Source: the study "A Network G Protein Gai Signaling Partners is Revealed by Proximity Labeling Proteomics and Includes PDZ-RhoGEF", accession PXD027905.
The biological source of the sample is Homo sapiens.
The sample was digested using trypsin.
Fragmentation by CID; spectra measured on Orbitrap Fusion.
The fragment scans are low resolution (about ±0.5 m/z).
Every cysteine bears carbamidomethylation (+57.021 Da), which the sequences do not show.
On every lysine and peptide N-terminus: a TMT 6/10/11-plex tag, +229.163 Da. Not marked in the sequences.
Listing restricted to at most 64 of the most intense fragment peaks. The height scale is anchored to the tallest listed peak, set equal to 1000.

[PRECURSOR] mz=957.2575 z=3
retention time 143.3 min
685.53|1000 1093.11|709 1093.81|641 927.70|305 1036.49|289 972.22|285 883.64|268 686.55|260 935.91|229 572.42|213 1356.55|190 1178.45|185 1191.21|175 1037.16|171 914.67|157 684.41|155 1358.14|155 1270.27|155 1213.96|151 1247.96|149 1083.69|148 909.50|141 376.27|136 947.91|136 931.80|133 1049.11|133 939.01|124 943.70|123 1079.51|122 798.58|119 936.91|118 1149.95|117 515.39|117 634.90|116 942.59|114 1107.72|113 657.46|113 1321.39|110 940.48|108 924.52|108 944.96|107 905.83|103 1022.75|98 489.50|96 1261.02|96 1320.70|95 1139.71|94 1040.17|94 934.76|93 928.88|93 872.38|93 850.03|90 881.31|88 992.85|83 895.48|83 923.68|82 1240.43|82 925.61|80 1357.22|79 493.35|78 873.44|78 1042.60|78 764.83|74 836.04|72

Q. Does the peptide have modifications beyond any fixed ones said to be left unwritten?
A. No, none to report.

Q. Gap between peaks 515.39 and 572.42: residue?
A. That is a gap of 57.03, so it matches glycine (G) (residue mass 57.02).

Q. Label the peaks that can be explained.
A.
m/z 376.27: y1+
m/z 489.50: y2+
m/z 515.39: b3+
m/z 572.42: b4+
m/z 657.46: a5+
m/z 685.53: y4+ or b5+
m/z 764.83: y9++
m/z 798.58: y5+
m/z 850.03: b12++
m/z 914.67: b13++
m/z 927.70: y6+
m/z 928.88: y6+ 13C
m/z 931.80: y12++
m/z 972.22: b14++
m/z 1042.60: y7+
m/z 1093.11: b16++ or y15++
m/z 1107.72: b9+
m/z 1149.95: y16++
m/z 1178.45: y17++
m/z 1191.21: b18++
m/z 1213.96: y18++
m/z 1247.96: b19++
m/z 1270.27: y19++

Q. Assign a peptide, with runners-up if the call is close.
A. {"TLAGLPLLVAYKEDEIPVLK": "very strong"}